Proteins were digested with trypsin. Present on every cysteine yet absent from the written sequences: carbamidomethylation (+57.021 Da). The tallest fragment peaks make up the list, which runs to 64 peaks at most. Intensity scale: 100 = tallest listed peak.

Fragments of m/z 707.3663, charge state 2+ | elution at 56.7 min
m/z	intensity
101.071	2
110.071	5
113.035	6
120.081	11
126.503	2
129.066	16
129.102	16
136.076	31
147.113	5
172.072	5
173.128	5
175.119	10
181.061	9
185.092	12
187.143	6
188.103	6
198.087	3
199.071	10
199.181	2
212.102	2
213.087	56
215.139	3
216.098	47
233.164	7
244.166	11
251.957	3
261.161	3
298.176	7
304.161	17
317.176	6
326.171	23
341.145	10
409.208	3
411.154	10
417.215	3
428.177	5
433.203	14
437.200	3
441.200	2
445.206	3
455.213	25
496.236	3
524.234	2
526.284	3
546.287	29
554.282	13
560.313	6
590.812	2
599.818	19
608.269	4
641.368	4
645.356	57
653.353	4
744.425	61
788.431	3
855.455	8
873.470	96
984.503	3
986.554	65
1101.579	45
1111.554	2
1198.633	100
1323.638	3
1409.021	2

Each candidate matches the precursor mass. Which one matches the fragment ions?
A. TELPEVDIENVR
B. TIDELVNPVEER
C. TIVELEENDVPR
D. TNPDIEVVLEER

Option D, TNPDIEVVLEER. Matched b and y ions: 1 for A, 4 for B, 2 for C and 13 for D.

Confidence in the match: confident
Ion assignments: [(175.119, "y1"), (185.092, "internal PD-CO"), (188.103, "a2"), (198.087, "b2-H2O"), (199.071, "b2-NH3"), (212.102, "internal NP"), (213.087, "internal PD"), (216.098, "b2"), (304.161, "y2"), (326.171, "internal PDI"), (411.154, "b4-NH3"), (428.177, "b4"), (433.203, "y3"), (455.213, "internal PDIE"), (524.234, "b5-NH3"), (546.287, "y4"), (554.282, "internal PDIEV"), (590.812, "y10-H2O^2+"), (599.818, "y10^2+"), (645.356, "y5"), (653.353, "internal PDIEVV"), (744.425, "y6"), (855.455, "y7-H2O"), (873.470, "y7"), (986.554, "y8"), (1101.579, "y9"), (1198.633, "y10")]